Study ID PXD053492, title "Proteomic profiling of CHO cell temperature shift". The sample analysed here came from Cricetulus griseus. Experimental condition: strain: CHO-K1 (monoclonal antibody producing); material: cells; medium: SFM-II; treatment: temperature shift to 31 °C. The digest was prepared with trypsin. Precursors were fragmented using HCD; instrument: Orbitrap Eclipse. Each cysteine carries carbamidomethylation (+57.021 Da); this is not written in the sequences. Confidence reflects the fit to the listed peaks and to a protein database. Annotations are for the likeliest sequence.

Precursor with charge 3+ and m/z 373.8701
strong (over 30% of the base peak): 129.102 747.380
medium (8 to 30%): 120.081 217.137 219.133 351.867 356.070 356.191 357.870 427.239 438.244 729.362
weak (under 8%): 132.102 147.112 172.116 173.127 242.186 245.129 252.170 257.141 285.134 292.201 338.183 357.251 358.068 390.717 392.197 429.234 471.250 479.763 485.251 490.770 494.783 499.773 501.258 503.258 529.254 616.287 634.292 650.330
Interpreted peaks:
| m/z | ion |
|---|---|
| 132.102 | y1 |
| 219.133 | y2 |
| 356.191 | y3 |
| 503.258 | y4 |
| 650.330 | y5 |
| 747.380 | y6 |
| 438.244 | y7++ |
| 494.783 | y8++ |
| 245.129 | b2 |
| 338.183 | y3-H2O |
| 485.251 | y4-H2O |
| 729.362 | y6-H2O |
| 429.234 | y7-H2O++ |
| 217.137 | a2 |
| 242.186 | internal IK |
| 257.141 | internal FH-CO |
| 285.134 | internal FH |
| 392.197 | internal PFF |
| 529.254 | internal PFFH |
| 616.287 | internal PFFHS |
| 120.081 | F immonium |
Plausible peptides:
1) MIKPFFHSL (99%)
Modified residues: none | Formula: C55H82N12O11S | Calculated monoisotopic mass: 1118.5947 Da | Error: -5.5 ppm | Explained intensity: 52% | Bonds covered: 8 of 8 | Specificity: one end was not made by the enzyme | Residues whose order the peaks leave open: none